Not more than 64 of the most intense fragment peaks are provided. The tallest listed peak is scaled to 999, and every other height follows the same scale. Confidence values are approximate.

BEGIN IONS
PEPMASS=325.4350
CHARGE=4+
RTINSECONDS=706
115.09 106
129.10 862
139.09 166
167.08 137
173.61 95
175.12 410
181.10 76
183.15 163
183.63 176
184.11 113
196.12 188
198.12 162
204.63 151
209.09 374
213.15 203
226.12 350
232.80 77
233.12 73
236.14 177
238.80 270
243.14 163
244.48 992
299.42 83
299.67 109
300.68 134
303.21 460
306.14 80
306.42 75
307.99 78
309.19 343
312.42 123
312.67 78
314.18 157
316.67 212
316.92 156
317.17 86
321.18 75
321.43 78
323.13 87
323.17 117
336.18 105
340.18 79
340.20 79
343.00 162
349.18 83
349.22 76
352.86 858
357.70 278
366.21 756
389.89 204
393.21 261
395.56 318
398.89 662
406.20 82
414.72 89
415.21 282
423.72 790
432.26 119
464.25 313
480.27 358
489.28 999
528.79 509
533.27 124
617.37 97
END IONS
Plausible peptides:
  NKPLDNKGEKR (99%)
PTMs: none; Calculated monoisotopic mass: 1297.7102 Da; Bonds covered: 10 of 10; Source protein: E3 ubiquitin-protein ligase RBBP6 (RBBP6, Q7Z6E9); Location: 1137-1147; Protein's organism: Homo sapiens; Observed mass: 1297.711 Da
Fragment ions: y1 at 175.12, b2-NH3 at 226.12, y4-H2O²⁺ at 236.14, b2 at 243.14, y6³⁺ at 244.48, y5-NH3²⁺ at 300.68, y2 at 303.21, y5²⁺ at 309.19, p-NH3⁴⁺ at 321.18, p-NH3⁴⁺+i at 321.43, b3-NH3 at 323.17, b3 at 340.20, y9³⁺ at 352.86, y6-NH3²⁺ at 357.70, y6²⁺ at 366.21, y10³⁺ at 395.56, y7-H2O²⁺ at 414.72, y7-NH3²⁺ at 415.21, y7²⁺ at 423.72, y3 at 432.26, y8²⁺ at 480.27, y4 at 489.28, y9²⁺ at 528.79, y5 at 617.37

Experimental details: The sample was obtained from Homo sapiens. Sample details: strain: HEK293T; material: cells. The digest was prepared with trypsin. Fragmentation = HCD.